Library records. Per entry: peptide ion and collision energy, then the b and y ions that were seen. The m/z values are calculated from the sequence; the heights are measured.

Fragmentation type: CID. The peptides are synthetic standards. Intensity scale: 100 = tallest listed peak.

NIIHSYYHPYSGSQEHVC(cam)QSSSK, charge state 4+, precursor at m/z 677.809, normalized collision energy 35
827.701	100 y_21^3
790.006	94 y_20^3
560.914	61 y_15^3
840.868	58 y_15^2
744.320	43 y_19^3
710.810	24 y_13^2
592.937	19 b_15^3
1028.495	16 b_8
1115.977	13 y_19^2
638.624	10 b_16^3
638.783	10 y_11^2
891.436	10 b_7
514.751	10 b_8^2
792.341	10 y_14^2
696.298	9 y_6
606.601	9 y_16^3
795.367	7 y_7
466.716	6 y_8^2
644.809	6 b_10^2
478.226	6 b_12^3
478.277	6 b_4
888.902	6 b_15^2
715.309	6 y_18^3
565.309	6 b_5
563.277	6 b_9^2
1072.461	5 y_18^2
341.218	5 b_3
909.397	5 y_16^2
228.134	5 b_2
667.294	4 y_12^2
531.238	4 y_9^2
990.929	3 y_17^2
767.676	3 b_19^3
932.425	3 y_8
595.267	3 y_10^2
796.687	3 b_20^3
854.708	3 b_22^3
528.563	3 y_14^3
671.646	2 b_17^3
430.208	2 b_10^3
957.432	2 b_16^2
408.209	2 y_4
474.209	2 y_13^3
234.145	2 y_2
724.990	2 b_18^3
688.325	2 b_11^2
1061.468	2 y_9
426.191	2 y_11^3
536.267	2 y_5
459.219	2 b_11^3
728.373	2 b_6
343.503	2 b_8^3
825.698	1 b_21^3
398.187	1 y_7^2
507.237	1 b_13^3
397.180	1 y_10^3
865.396	1 y_22^3
321.177	1 y_3
716.836	1 b_12^2
445.198	1 y_12^3
760.352	1 b_13^2
283.158	1 b_5^2
446.222	1 b_7^2
1125.548	1 b_9
354.494	1 y_9^3
268.637	1 y_5^2
1333.580	1 y_12
311.480	1 y_8^3
1583.675	1 y_14
1420.612	1 y_13
1276.559	1 y_11
364.690	1 b_6^2
1194.527	1 b_20^2
239.642	1 b_4^2
1288.611	1 b_10
1680.728	1 y_15
1189.527	1 y_10

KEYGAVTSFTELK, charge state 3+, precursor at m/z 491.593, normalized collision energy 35
413.221	100 y_7^2
648.335	69 b_6
637.356	58 y_5
375.195	55 b_7^2
724.388	50 y_6
549.267	46 b_5
825.435	35 y_7
260.197	33 y_2
362.697	30 y_6^2
749.383	19 b_7
324.671	18 b_6^2
418.711	16 b_8^2
663.832	14 b_12^2
542.769	14 b_10^2
462.755	12 y_8^2
607.290	11 b_11^2
478.230	11 b_4
389.239	10 y_3
319.181	8 y_5^2
836.415	4 b_8
147.113	3 y_1
608.316	2 y_11^2
421.208	2 b_3
672.838	2 y_12^2
275.137	1 b_5^2
245.647	1 y_4^2
490.287	1 y_4
258.145	1 b_2
526.785	1 y_10^2
983.483	1 b_9
924.504	1 y_8
498.274	1 y_9^2
1213.573	1 b_11
195.123	1 y_3^2
211.108	1 b_3^2

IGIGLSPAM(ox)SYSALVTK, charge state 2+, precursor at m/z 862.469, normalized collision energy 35
1183.603	100 y_11
1270.635	60 y_12
592.305	21 y_11^2
777.416	18 y_15^2
635.821	15 y_12^2
720.874	12 y_14^2
341.218	8 b_4
454.302	7 b_5
618.382	7 y_6
541.334	7 b_6
781.445	7 y_7
1476.777	6 b_15
805.927	6 y_16^2
1015.513	5 y_9
1440.740	5 y_14
1086.550	5 y_10
1377.708	5 b_14
1383.719	5 y_13
347.229	4 y_3
460.313	3 y_4
868.477	3 y_8
692.363	3 y_13^2
531.350	3 y_5
1264.624	3 b_13
709.424	2 b_8
1106.555	2 b_11
1193.587	2 b_12
248.160	2 y_2
1577.824	1 b_16
943.492	1 b_10
638.387	1 b_7
284.197	1 b_3
508.260	1 y_9^2
1610.846	1 y_16
856.460	1 b_9
1553.824	1 y_15

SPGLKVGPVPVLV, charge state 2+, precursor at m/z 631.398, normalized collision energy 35
572.858	100 b_12^2
835.504	87 b_9
516.316	51 b_11^2
427.292	45 y_4
1031.625	23 b_11
466.782	10 b_10^2
231.170	9 y_2
907.598	7 y_9
582.361	6 b_6
779.503	5 y_8
483.293	4 b_5
680.434	4 y_7
355.198	3 b_4
639.382	3 b_7
587.882	2 y_12^2
1077.703	2 y_11
539.355	2 y_11^2
242.114	1 b_3
1020.682	1 y_10
1144.709	1 b_12
932.556	1 b_10
736.435	1 b_8
623.413	1 y_6
418.255	1 b_9^2
185.092	1 b_2
330.239	1 y_3
510.844	1 y_10^2
526.360	1 y_5
454.302	1 y_9^2
1174.756	1 y_12
368.721	1 b_8^2
320.195	1 b_7^2
291.684	1 b_6^2

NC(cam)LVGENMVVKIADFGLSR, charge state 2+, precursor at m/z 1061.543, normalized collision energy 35
579.325	100 y_5
1543.761	72 b_14
1006.568	56 y_9
1105.636	46 y_10
765.389	44 y_7
1635.852	42 y_15
878.473	39 y_8
1449.788	34 y_13
1017.449	26 b_9
1004.521	23 y_18^2
1204.705	22 y_11
924.506	22 y_17^2
918.381	18 b_8
1335.745	17 y_12
694.352	16 y_6
1357.697	16 b_12
1116.518	16 b_10
818.430	14 y_15^2
1734.921	13 y_16
867.964	12 y_16^2
388.165	11 b_3
930.971	10 b_17^2
432.257	8 y_4
1428.734	8 b_13
974.487	8 b_18^2
1578.831	8 y_14
487.233	6 b_4
789.919	6 y_14^2
673.297	5 b_6
1947.967	5 b_18
725.398	5 y_13^2
544.255	4 b_5
874.429	4 b_16^2
1244.613	4 b_11
787.340	4 b_7
375.235	4 y_3
1690.829	4 b_15
845.918	3 b_15^2
679.352	3 b_12^2
553.322	3 y_10^2
1848.005	3 y_17
668.376	2 y_12^2
772.384	2 b_14^2